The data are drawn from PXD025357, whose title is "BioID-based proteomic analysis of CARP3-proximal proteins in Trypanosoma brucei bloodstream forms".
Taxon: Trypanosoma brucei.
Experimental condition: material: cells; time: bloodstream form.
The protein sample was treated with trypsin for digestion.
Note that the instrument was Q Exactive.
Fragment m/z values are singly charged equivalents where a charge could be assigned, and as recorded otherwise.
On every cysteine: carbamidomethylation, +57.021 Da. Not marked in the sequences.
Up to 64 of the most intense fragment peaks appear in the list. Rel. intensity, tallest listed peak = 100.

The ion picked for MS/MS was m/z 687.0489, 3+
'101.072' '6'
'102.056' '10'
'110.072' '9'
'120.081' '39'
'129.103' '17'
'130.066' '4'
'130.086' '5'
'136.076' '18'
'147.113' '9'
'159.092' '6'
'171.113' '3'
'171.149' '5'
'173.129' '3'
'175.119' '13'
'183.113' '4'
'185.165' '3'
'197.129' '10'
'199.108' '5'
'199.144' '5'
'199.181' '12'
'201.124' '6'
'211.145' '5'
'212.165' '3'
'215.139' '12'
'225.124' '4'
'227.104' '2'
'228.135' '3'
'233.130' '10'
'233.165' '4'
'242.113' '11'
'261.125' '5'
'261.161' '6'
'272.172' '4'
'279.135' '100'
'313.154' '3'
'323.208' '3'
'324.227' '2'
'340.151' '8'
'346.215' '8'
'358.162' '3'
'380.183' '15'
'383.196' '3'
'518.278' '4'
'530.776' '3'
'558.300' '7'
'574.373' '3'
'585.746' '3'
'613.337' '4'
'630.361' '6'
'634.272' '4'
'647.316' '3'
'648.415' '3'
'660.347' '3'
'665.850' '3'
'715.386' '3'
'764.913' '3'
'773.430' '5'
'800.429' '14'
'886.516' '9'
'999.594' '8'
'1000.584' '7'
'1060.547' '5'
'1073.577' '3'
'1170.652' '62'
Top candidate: [Formyl]-NVAPIHLILPYLESAQPR
Confidence in the match: 90%
Mods: formylation on the N-terminus | Chemical formula: C95H151N25O26 | Calculated monoisotopic mass: 2058.1262 Da | Mass error: -0.7 ppm | Share of listed intensity explained: 24% | Cleavages seen: 10 of 17 | Observed mass: 2058.125 Da
Peak labels: {"136.08": "Y immonium", "800.43": "y7", "175.12": "y1", "242.11": "b2", "102.06": "E immonium", "110.07": "H immonium", "886.52": "b8", "999.59": "b9", "558.30": "y5", "101.07": "Q immonium", "630.36": "b11^2", "1060.55": "y9", "773.43": "b7", "272.17": "y2", "530.78": "y9^2", "660.35": "b6", "574.37": "int. PIHLI", "313.15": "b3", "324.23": "int. ILP"}